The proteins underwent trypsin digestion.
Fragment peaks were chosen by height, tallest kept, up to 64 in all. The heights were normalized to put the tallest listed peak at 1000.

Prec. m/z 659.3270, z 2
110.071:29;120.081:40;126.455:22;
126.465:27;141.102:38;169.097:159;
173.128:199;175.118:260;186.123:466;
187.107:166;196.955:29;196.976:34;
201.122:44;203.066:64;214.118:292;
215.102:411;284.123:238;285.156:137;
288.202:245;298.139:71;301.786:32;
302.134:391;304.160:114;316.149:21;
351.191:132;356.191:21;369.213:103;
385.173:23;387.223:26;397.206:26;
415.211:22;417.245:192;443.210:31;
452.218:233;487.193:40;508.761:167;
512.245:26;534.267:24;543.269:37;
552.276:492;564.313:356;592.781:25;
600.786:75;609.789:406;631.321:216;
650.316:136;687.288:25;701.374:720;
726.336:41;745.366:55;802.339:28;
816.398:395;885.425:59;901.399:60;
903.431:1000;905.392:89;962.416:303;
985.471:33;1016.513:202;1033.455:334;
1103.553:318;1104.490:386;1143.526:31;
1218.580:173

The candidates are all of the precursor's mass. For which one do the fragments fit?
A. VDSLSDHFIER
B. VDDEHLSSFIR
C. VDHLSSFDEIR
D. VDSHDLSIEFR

VDSLSDHFIER, labeled A.

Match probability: 99%
Assigned peaks:
175.118 → y1+ +R
304.160 → y2+ +E
417.245 → y3+ +I
564.313 → y4+ +F
701.374 → y5+ +H
351.191 → y5++
816.398 → y6+ +D
903.431 → y7+ +S
452.218 → y7++
1016.513 → y8+ +L
508.761 → y8++
1103.553 → y9+ +S
552.276 → y9++
1218.580 → y10+ +D
609.789 → y10++
215.102 → b2+ +VD
302.134 → b3+ +S
901.399 → b8+
1143.526 → b10+ +IE
885.425 → y7-H2O+
443.210 → y7-H2O++
543.269 → y9-H2O++
600.786 → y10-H2O++
284.123 → b3-H2O+
397.206 → b4-H2O+
187.107 → a2+
650.316 → prec-H2O++
173.128 → int SL-CO
201.122 → int SL
203.066 → int DS
298.139 → int DSL-H2O
316.149 → int DSL
487.193 → int SDHF
110.071 → immonium H
120.081 → immonium F